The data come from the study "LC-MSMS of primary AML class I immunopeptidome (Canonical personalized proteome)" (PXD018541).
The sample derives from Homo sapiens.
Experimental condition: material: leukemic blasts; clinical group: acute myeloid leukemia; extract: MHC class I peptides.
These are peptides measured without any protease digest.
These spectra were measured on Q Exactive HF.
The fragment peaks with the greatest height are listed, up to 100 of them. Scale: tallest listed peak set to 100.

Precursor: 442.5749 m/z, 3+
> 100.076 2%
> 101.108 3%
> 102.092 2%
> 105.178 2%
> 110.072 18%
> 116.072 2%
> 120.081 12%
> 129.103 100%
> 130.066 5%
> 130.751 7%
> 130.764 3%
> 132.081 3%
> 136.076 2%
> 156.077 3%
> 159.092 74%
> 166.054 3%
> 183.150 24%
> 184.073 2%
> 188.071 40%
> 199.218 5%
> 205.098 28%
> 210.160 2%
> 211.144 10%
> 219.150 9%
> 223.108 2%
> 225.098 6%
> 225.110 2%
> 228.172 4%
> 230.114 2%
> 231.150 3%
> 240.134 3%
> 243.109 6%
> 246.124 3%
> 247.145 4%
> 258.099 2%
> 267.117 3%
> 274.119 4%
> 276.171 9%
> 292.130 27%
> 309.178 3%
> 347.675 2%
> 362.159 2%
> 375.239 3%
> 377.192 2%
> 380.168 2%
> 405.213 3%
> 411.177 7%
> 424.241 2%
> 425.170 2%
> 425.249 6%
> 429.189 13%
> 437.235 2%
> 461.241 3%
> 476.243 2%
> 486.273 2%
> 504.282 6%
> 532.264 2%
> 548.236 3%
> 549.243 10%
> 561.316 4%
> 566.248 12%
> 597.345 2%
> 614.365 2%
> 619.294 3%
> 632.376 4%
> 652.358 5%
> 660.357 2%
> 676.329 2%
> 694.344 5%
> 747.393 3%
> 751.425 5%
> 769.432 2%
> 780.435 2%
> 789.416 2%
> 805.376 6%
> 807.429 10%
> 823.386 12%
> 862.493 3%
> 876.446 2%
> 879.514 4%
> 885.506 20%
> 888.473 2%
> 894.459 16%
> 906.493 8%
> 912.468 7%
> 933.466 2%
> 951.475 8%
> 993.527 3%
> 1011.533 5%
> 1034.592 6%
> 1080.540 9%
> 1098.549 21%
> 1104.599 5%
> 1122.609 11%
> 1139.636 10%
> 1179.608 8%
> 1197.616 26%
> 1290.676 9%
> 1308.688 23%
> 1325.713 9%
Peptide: KVFKEKHHSW (99%)
Monoisotopic mass: 1324.7040 Da
Precursor mass error: -0.9 ppm
Share of listed intensity explained: 49%
Cleavages seen: 9 of 9
Species: Homo sapiens
Observed mass: 1324.703 Da
Peak annotations: y(1) at 205.098; y(2) at 292.130; y(3) at 429.189; y(4) at 566.248; y(5) at 694.344; y(5)^2 at 347.675; y(6) at 823.386; y(7) at 951.475; y(7)^2 at 476.243; y(8) at 1098.549; y(9) at 1197.616; b(2) at 228.172; b(3) at 375.239; b(5) at 632.376; b(8) at 1034.592; b(9)^2 at 561.316; y(2)-H2O at 274.119; y(3)-H2O at 411.177; y(4)-H2O at 548.236; y(5)-H2O at 676.329; y(6)-H2O at 805.376; y(7)-H2O at 933.466; y(8)-H2O at 1080.540; y(9)-H2O at 1179.608; b(2)-H2O at 210.160; b(2)-NH3 at 211.144; b(5)-H2O at 614.365; b(7)-H2O at 879.514; b(9)-NH3 at 1104.599; a(1) at 101.108; prec at 1325.713; internal VF-CO at 219.150; internal HS at 225.098; internal VF at 247.145; internal FK at 276.171; internal HHS at 362.159; internal FKE at 405.213; internal VFKE at 504.282; internal EKHH at 532.264; imm H at 110.072; imm F at 120.081; imm W at 159.092